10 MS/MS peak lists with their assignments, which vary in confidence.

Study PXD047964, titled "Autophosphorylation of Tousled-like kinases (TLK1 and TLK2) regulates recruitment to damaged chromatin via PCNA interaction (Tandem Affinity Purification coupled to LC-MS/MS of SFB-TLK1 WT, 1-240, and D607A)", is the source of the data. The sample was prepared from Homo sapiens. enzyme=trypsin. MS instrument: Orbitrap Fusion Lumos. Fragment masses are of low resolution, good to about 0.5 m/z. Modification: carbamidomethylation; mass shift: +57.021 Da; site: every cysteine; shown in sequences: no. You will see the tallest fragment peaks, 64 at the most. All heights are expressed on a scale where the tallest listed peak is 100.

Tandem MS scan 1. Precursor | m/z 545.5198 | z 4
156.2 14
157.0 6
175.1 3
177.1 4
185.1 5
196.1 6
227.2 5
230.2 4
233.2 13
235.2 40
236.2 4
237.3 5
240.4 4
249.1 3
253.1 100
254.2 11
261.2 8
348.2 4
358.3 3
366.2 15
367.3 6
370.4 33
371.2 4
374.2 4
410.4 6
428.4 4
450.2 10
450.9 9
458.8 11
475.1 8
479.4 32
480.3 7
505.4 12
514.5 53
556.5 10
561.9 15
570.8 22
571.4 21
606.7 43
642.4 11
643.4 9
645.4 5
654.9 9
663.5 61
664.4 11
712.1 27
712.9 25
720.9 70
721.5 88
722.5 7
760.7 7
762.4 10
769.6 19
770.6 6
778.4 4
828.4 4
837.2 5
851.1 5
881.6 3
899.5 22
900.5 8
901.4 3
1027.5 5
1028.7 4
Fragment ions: y1 156.2, y2 253.1, y3 366.2, y4 479.4, y4²⁺ 240.4, y5 642.4, y6²⁺ 370.4, b6 762.4, b7 899.5, b7²⁺ 450.2, b8 1027.5, b8²⁺ 514.5, b9²⁺ 570.8, b10²⁺ 606.7, b12²⁺ 720.9, b13²⁺ 769.6, b14²⁺ 851.1, y2-H2O 235.2, y3-H2O 348.2, b5-H2O 645.4, b12-H2O²⁺ 712.1, b9-H2O²⁺ or b14-H2O³⁺ 561.9, b11²⁺ or b5 663.5, y4 isotope 480.3, b7 isotope 900.5, b8 isotope 1028.7
Match: EDRFDVHQLANDPYLLPH (99%)
Mods: none
Matched intensity: 64%

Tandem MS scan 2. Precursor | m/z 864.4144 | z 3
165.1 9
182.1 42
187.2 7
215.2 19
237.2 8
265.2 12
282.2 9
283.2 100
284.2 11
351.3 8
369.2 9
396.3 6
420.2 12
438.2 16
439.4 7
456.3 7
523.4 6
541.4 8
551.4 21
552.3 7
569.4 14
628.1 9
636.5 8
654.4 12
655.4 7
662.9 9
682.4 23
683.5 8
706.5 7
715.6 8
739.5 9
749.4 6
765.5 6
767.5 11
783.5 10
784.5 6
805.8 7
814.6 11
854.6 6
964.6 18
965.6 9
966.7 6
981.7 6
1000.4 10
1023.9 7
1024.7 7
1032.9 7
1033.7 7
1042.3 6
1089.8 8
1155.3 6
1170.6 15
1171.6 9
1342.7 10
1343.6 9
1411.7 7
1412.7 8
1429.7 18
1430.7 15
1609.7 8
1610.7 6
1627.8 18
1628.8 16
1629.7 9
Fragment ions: y1 182.1, y2 283.2, y3 396.3, y9 964.6, b10 1000.4, b12 1170.6, b13²⁺ 636.5, b14 1342.7, b15 1429.7, b15²⁺ 715.6, b17 1627.8, b17²⁺ 814.6, b22²⁺ 1042.3, b24²⁺ 1155.3, y2-H2O 265.2, b14-H2O²⁺ 662.9, b15-H2O 1411.7, b15-H2O²⁺ 706.5, b17-H2O 1609.7, b23-H2O²⁺ 1089.8, y9 isotope 965.6, b12 isotope 1171.6, b14 isotope 1343.6, b15 isotope 1430.7, b17 isotope 1628.8
Match: SN(deam)SSGNLHMAGLTASPTPPSSSIITY (55%); alternatively SNSSGN(deam)LHMAGLTASPTPPSSSIITY (30%)

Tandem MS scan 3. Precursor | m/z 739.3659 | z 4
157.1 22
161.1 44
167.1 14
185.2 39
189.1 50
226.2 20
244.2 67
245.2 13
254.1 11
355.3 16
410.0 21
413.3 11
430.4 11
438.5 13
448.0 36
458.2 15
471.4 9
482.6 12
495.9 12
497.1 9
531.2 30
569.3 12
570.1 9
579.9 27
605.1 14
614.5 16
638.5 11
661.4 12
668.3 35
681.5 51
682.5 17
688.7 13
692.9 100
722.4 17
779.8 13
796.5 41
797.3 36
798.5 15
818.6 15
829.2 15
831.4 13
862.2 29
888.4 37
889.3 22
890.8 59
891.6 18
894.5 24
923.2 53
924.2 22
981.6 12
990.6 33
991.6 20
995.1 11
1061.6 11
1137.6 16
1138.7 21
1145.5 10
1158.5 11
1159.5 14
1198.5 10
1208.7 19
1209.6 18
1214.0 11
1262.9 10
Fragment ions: y2 244.2, y4 471.4, y6 681.5, y7 818.6, y7²⁺ 410.0, y9 990.6, y9²⁺ 495.9, y10²⁺ 569.3, y11 1208.7, y11²⁺ 605.1, y12²⁺ 661.4, y15³⁺ 531.2, y17²⁺ 888.4, y25³⁺ 890.8, b2 189.1, y2-H2O 226.2, b14-H2O²⁺ 722.4, a2 161.1, y3-NH3 or b4-H2O 355.3, y10 or b22²⁺ 1137.6, y9 isotope 991.6
Match: STPSSSVRPNS(ph)PSPTALAFGDHPIVQPK (45%); alternatively STPS(ph)SSVRPNSPSPTALAFGDHPIVQPK (15%); alternatively STPSS(ph)SVRPNSPSPTALAFGDHPIVQPK (10%); alternatively STPSSS(ph)VRPNSPSPTALAFGDHPIVQPK (10%)

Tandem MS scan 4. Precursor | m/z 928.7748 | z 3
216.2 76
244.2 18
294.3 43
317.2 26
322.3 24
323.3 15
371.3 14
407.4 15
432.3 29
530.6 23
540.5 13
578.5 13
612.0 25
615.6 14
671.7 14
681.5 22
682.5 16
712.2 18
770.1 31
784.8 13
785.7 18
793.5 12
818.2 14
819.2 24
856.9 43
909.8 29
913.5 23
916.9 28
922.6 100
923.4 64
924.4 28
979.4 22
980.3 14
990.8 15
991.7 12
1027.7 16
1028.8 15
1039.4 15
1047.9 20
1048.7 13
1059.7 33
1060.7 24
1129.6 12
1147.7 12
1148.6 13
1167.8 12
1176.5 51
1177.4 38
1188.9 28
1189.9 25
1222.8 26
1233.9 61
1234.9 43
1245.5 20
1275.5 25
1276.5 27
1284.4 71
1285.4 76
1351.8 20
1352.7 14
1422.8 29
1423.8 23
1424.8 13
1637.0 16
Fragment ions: y2 294.3, y3 407.4, y6 793.5, y7 922.6, y8²⁺ 530.6, y9 1222.8, y10 1351.8, y11 1422.8, y11²⁺ 712.2, y13 1637.0, y13²⁺ 819.2, y16²⁺ 990.8, y17²⁺ 1047.9, y19²⁺ 1147.7, y20²⁺ 1176.5, y20³⁺ 784.8, y21²⁺ 1233.9, y22²⁺ 1284.4, b2 216.2, b3 317.2, b4 432.3, b21²⁺ 1188.9, b22²⁺ 1245.5, b11-NH3 1129.6, b12-H2O²⁺ 615.6, y9²⁺ or y15-H2O³⁺ 612.0, y8 or b19²⁺ 1059.7, y7 isotope 923.4, y10 isotope 1352.7, y11 isotope 1423.8
Match: SKTN(deam)GAENETLTLAEYHEQEEIFK via the M+2 peak (70%); alternatively SKTNGAEN(deam)ETLTLAEYHEQEEIFK via the M+2 peak (20%)

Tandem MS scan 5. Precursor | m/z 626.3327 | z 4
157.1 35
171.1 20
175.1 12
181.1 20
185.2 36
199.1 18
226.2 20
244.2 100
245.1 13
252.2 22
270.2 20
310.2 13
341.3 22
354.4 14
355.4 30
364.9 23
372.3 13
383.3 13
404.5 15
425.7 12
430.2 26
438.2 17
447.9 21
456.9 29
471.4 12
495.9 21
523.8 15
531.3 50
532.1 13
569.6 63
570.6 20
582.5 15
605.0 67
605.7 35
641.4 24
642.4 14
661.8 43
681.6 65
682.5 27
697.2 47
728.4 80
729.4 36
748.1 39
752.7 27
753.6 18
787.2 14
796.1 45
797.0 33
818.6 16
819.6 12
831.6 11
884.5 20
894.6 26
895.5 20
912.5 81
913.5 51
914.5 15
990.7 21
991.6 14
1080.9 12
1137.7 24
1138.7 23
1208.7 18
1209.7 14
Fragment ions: y2 244.2, y3 372.3, y4 471.4, y6 681.6, y6²⁺ 341.3, y7 818.6, y9 990.7, y9²⁺ 495.9, y10 1137.7, y10²⁺ 569.6, y11 1208.7, y11²⁺ 605.0, y12²⁺ 661.8, y13²⁺ 697.2, y15²⁺ 796.1, y15³⁺ 531.3, b2 175.1, b4 430.2, b6 641.4, b7 728.4, b7²⁺ 364.9, b9 912.5, b9²⁺ 456.9, y2-H2O 226.2, y3-H2O 354.4, y15-H2O²⁺ 787.2, b2-H2O 157.1, b9-H2O 894.6, b12-H2O²⁺ 582.5, a9 884.5, y6 isotope 682.5, b7 isotope 729.4, b9 isotope 913.5, y9 isotope 991.6, y11 isotope 1209.7
Match: SSVRPNSPSPTALAFGDHPIVQPK (99%)
Mods: none
Matched intensity: 67%

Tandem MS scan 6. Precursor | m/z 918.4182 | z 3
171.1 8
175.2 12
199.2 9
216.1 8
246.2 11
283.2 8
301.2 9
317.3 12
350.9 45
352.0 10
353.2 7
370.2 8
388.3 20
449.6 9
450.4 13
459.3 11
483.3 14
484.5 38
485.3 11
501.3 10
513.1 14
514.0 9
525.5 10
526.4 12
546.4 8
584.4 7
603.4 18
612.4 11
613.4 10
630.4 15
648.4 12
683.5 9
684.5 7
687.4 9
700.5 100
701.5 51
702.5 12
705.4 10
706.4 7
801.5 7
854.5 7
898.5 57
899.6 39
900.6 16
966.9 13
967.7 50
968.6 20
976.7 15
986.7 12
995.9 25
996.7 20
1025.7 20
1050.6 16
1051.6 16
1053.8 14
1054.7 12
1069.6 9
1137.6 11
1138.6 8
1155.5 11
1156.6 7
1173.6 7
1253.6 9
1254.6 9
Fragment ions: y2 246.2, y3 317.3, y4 388.3, y5 459.3, y6 546.4, y7 603.4, y8 700.5, y8²⁺ 350.9, y9 801.5, y10 898.5, y13 1253.6, y19²⁺ 976.7, y21²⁺ 1053.8, b7 648.4, b8 705.4, b26²⁺ 1254.6, y11-H3PO4²⁺ 484.5, b4-H2O 301.2, b6-H2O 501.3, b8-H2O 687.4, y1 or b2 175.2, b7-H2O or b13²⁺ 630.4, y19-H2O²⁺ or y11-H3PO4 967.7, y13-H3PO4 or b12-NH3 1155.5, y8 isotope 701.5
Match: SSSGSLEGPPSWSQLSTS(ph)PTPGSAAAAR (60%); alternatively SSSGSLEGPPSWS(ph)QLSTSPTPGSAAAAR (15%); alternatively SSSGSLEGPPS(ph)WSQLSTSPTPGSAAAAR (15%); alternatively SSSGSLEGPPSWSQLS(ph)TSPTPGSAAAAR (5%)

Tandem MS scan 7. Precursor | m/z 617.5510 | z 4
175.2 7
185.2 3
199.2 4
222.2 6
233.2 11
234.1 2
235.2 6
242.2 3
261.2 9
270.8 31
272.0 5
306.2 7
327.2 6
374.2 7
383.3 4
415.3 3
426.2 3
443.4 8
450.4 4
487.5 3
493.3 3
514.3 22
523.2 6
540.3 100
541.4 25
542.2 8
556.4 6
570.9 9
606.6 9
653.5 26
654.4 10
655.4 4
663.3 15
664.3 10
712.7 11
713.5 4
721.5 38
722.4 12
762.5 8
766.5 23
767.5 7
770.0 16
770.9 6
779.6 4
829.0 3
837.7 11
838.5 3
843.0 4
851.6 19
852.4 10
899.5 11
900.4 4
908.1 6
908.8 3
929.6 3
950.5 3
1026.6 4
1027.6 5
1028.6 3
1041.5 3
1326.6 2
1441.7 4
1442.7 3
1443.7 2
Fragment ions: y1 175.2, y2 306.2, y3 443.4, y3²⁺ 222.2, y4 540.3, y4²⁺ 270.8, y5 653.5, y6 766.5, y7 929.6, y8 1026.6, b5 663.3, b6 762.5, b7 899.5, b7²⁺ 450.4, b8 1027.6, b9²⁺ 570.9, b10²⁺ 606.6, b11 1326.6, b12 1441.7, b13²⁺ 770.0, b14²⁺ 851.6, b15²⁺ 908.1, y3-NH3 426.2, y4 isotope 541.4, y5 isotope 654.4, y6 isotope 767.5, b7 isotope 900.4, b8 isotope 1028.6, b12 isotope 1442.7
Match: EDRFDVHQLAN(deam)DPYLLPHMR (90%); alternatively EDRFDVHQ(deam)LANDPYLLPHMR (5%)
Mods: deamidation on N11
Matched intensity: 61%

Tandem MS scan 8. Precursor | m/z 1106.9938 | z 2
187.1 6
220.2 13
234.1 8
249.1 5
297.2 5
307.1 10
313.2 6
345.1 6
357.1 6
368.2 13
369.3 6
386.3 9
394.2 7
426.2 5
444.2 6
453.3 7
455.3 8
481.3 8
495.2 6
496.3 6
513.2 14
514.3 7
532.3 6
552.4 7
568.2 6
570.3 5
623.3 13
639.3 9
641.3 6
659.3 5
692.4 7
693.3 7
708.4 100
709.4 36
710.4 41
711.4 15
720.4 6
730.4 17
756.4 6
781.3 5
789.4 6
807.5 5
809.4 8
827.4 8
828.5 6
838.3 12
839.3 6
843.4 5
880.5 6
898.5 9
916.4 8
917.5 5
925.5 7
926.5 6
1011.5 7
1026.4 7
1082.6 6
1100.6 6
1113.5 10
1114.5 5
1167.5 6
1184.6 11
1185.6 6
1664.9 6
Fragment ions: y2 220.2, y3 307.1, y4 394.2, y6 623.3, y7 710.4, y8 781.3, y9 838.3, y10 925.5, y11 1026.4, y12 1113.5, y13 1184.6, y19 1664.9, b2 187.1, b11 916.4, b13 1100.6, y7-H2O 692.4, y7-NH3 693.3, y13-NH3 1167.5, b4-H2O 357.1, b5-H2O 444.2, b6-NH3 532.3, b9-H2O 756.4, b10-H2O 827.4, b11-H2O 898.5, b12-H2O 1011.5, b13-H2O 1082.6, y7 isotope 711.4, y9 isotope 839.3, b11 isotope 917.5, y10 isotope 926.5, y12 isotope 1114.5, y13 isotope 1185.6
Match: SVSTSSPAGAAIASTSGASNN(deam)SSSN (55%); alternatively SVSTSSPAGAAIASTSGASN(deam)NSSSN (45%)

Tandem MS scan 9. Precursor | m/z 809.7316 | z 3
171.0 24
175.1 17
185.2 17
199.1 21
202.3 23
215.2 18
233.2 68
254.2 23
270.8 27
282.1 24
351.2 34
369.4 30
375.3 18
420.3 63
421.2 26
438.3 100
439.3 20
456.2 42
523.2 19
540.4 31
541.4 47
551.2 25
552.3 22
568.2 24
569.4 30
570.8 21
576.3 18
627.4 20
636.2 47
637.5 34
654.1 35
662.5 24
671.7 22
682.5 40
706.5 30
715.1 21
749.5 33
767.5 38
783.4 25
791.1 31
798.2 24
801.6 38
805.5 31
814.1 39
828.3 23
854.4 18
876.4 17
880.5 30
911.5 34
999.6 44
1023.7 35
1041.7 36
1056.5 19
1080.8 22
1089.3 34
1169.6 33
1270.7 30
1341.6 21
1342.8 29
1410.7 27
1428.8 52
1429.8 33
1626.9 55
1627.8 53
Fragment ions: y2 233.2, y8 801.6, b2 202.3, b11 1056.5, b12 1169.6, b13 1270.7, b13²⁺ 636.2, b14 1341.6, b14²⁺ 671.7, b15²⁺ 715.1, b17 1626.9, b17²⁺ 814.1, b22²⁺ 1041.7, y2-H2O 215.2, y8-H2O 783.4, b2-NH3 185.2, b12-H2O²⁺ 576.3, b14-H2O²⁺ 662.5, b23-H2O²⁺ 1089.3, y10 or b10 999.6, b15-H2O or y15-H2O 1410.7, y15 or b15 1428.8, b17 isotope 1627.8
Match: SNSSGNLHMAGLTASPTPPSSSIIT (90%)
Mods: none
Matched intensity: 38%

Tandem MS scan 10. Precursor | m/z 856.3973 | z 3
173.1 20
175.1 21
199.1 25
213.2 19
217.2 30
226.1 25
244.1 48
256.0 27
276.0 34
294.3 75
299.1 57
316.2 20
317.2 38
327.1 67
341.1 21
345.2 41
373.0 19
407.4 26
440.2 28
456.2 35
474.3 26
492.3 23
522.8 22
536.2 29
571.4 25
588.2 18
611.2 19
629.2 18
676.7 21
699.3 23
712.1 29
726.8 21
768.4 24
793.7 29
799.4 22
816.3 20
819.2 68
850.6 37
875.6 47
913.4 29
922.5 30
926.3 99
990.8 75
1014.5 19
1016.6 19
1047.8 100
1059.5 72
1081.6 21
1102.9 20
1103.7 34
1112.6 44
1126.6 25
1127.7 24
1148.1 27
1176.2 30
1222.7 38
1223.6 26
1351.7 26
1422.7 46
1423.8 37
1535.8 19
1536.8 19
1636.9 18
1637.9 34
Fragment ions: y2 294.3, y3 407.4, y4 536.2, y7 922.5, y8 1059.5, y9 1222.7, y10 1351.7, y11 1422.7, y11²⁺ 712.1, y12 1535.8, y12²⁺ 768.4, y13 1636.9, y13²⁺ 819.2, y14²⁺ 875.6, y15²⁺ 926.3, y16²⁺ 990.8, y17²⁺ 1047.8, y20²⁺ 1176.2, b2 217.2, b4 345.2, b5 474.3, b6 588.2, b18²⁺ 1016.6, b2-H2O 199.1, b4-H2O 327.1, b5-H2O 456.2, b7-H2O 699.3, b9-H2O 913.4, b10-H2O 1014.5, a4 317.2, precursor-H2O³⁺ 850.6, y9 isotope 1223.6, y11 isotope 1423.8, y12 isotope 1536.8
Match: TN(deam)GAENETLTLAEYHEQEEIFK (99%)
Mods: deamidation on N2
Matched intensity: 63%